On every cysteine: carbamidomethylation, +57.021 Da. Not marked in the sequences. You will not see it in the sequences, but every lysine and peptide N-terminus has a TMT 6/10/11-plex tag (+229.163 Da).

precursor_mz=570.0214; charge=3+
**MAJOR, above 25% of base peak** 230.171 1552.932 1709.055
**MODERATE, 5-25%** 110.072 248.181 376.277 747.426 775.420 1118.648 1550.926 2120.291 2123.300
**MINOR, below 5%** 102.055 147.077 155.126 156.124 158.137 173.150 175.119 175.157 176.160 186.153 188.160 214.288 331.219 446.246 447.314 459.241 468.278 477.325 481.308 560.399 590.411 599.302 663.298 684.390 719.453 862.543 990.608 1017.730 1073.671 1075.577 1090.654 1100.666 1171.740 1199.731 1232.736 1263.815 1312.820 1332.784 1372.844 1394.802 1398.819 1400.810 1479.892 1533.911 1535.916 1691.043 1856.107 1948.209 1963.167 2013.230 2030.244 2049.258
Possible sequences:
* SEKSVEITK	very likely, 90%
Elemental formula: C67[13C]12H137N14[15N]3O23
Monoisotopic mass: 1707.0387 Da
Precursor error: +2.2 ppm
Intensity explained: 17%
Cleavages seen: 5 of 8
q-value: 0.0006
Protein's organism: Homo sapiens
Measured neutral mass: 1707.042 Da
Residues whose order the peaks leave open: S1-E2, K3-V5
Fragment ions:
mz,ion
230.171,intact tag
1118.648,b6
376.277,y1
477.325,y2
719.453,y4
590.411,y3
1090.654,a6
446.246,b2
102.055,imm. E
1332.784,b8

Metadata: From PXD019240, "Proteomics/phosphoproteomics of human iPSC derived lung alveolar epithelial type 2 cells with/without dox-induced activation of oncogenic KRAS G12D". The analysed material came from Homo sapiens. Proteins were cut into peptides with trypsin. These spectra were measured on Q Exactive HF-X. The peak lists were processed by MaxQuant, which moves fragments of known charge to their 1+ m/z.